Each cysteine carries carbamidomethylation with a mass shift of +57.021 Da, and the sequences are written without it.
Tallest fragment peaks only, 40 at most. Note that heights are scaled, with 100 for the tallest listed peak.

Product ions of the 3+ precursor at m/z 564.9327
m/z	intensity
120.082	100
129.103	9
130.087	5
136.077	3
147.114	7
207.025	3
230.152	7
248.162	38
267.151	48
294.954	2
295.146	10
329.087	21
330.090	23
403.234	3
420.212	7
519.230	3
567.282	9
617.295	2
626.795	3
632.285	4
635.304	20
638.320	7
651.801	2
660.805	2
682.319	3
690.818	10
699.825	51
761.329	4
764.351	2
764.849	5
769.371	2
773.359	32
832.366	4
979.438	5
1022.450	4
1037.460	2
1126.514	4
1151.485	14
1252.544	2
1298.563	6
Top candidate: FFETRMNEAFGDTK
Posterior probability: 0.99
Alternatives: none close
Elemental formula: C75H109N19O24S
Precursor mass error: +8.8 ppm
Backbone bonds with an ion: 8 of 13
Protein match: Transcription intermediary factor 1-beta (TRIM28, Q13263)
Position in protein: 791-804
Taxon: Homo sapiens
Residues whose order the peaks leave open: T4-E8, G11-D12
What each peak is:
- 147.114: y1
- 248.162: y2
- 420.212: y4
- 567.282: y5
- 638.320: y6
- 635.304: y11++
- 699.825: y12++
- 773.359: y13++
- 295.146: b2
- 1126.514: b9
- 129.103: y1-H2O
- 130.087: y1-NH3
- 230.152: y2-H2O
- 626.795: y11-NH3++
- 690.818: y12-H2O++
- 764.351: y13-H2O++
- 764.849: y13-NH3++
- 1037.460: b8-H2O
- 519.230: b8-H2O++
- 267.151: a2
- 120.082: immonium F

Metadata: Sample organism: Homo sapiens. The digest was prepared with trypsin. Peptide fragmentation: HCD.